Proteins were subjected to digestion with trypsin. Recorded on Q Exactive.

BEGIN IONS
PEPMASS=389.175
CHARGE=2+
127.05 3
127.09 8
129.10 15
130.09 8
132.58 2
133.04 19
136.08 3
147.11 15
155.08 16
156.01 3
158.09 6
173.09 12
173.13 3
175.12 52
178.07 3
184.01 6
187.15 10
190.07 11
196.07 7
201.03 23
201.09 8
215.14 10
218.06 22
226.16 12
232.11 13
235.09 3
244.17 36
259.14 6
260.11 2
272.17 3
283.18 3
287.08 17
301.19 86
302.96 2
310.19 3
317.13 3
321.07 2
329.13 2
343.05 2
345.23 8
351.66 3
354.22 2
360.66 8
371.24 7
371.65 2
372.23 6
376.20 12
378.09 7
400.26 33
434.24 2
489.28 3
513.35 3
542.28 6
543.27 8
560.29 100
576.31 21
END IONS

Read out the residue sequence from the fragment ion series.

The precursor appears at m/z 389.175 with charge 2+; its neutral mass is 776.335 Da.

Here is the y series, read from the C-terminus and starting from water plus a proton (19.018):
y1 147.11: +128.09 = K
y2 244.17: +97.06 = P
y3 301.19: +57.02 = G
y4 400.26: +99.07 = V
y5 560.29: +160.03 = C(+57.02)
The whole peptide (MH+) lies 217.05 above the last y ion, matching a gap that could be C(+57.02) + G

b series, reading in from the N-terminus, initial value a proton (1.007):
b2 218.06: +217.05 = a gap that could be C(+57.02) + G
b3 378.09: +160.03 = C(+57.02)

From these steps alone: [217.05 Da]C[Carbamidomethyl]VGPK.

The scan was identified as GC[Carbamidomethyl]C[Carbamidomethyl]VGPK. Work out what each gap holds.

217.05 Da is GC[Carbamidomethyl], whose residues add up to 217.052.
The whole peptide comes to 776.331 Da, against 776.335 measured.

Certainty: very strong
Fragment ions:
* 147.11 = y1 +K
* 244.17 = y2 +P
* 301.19 = y3 +G
* 400.26 = y4 +V
* 560.29 = y5 +C[Carbamidomethyl]
* 360.66 = y6^2 +C[Carbamidomethyl]
* 218.06 = b2 +GC[Carbamidomethyl]
* 378.09 = b3 +C[Carbamidomethyl]
* 129.10 = y1-H2O
* 130.09 = y1-NH3
* 226.16 = y2-H2O
* 283.18 = y3-H2O
* 543.27 = y5-NH3
* 190.07 = a2
* 127.09 = internal GP-CO
* 155.08 = internal GP
* 232.11 = internal C[Carbamidomethyl]V-CO
* 260.11 = internal C[Carbamidomethyl]V
* 317.13 = internal C[Carbamidomethyl]VG
* 321.07 = internal C[Carbamidomethyl]C[Carbamidomethyl]
* 133.04 = imm C(cam)